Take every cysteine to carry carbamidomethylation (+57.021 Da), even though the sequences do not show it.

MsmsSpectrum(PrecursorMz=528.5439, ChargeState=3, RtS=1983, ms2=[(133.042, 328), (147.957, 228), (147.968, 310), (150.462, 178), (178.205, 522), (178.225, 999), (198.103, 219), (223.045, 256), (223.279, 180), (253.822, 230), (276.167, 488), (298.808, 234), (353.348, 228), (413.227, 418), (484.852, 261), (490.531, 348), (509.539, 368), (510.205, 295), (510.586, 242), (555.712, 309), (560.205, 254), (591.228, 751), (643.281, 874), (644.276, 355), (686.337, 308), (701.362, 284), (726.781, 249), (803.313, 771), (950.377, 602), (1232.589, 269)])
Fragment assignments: 276.167 [y2]; 413.227 [y3]; 643.281 [y5]; 803.313 [y6]; 950.377 [y7]; 555.712 [y8 2+]; 591.228 [y9 2+]; 133.042 [a1]
Candidate: CK(+114.04)ACFCDDHTR (0.99)
Chemical formula: C61H94N22O22S3 | Error: +1.5 ppm | Matched intensity: 40% | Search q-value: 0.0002 | From protein: Zinc finger protein 330 (ZNF330, Q9Y3S2) | Residues whose order the peaks leave open: C1-K2, T10-R11

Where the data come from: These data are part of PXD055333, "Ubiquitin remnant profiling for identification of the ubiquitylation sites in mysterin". Species of origin: Homo sapiens. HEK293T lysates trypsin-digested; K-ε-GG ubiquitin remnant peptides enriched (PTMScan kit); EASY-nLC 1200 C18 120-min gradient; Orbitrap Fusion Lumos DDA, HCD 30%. The protein sample was treated with trypsin for digestion. Fragmentation: HCD; instrument: Orbitrap Fusion Lumos.